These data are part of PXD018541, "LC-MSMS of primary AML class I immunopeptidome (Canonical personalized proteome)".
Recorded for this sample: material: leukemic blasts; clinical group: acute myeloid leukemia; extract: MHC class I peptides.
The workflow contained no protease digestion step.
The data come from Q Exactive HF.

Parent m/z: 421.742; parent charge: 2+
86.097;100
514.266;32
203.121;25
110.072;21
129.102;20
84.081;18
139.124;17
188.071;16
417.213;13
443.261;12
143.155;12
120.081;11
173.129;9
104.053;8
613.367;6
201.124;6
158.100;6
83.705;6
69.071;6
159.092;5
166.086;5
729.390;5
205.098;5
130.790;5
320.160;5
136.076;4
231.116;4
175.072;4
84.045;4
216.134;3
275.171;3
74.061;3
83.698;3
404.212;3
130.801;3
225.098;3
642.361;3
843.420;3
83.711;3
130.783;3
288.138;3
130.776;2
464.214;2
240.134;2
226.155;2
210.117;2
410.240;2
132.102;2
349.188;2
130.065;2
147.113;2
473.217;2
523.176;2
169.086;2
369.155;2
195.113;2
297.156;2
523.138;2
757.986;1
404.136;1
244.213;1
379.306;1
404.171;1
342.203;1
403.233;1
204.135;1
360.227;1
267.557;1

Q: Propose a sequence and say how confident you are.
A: ISKPPPGF, confident, 99%

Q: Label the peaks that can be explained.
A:
84.08,K-NH3 immonium
86.10,L/I immonium
120.08,F immonium
166.09,y1
173.13,a2
201.12,b2
205.10,y2-H2O
320.16,y3
349.19,internal-PPPG
410.24,internal-SKPP
417.21,y4
514.27,y5
642.36,y6
729.39,y7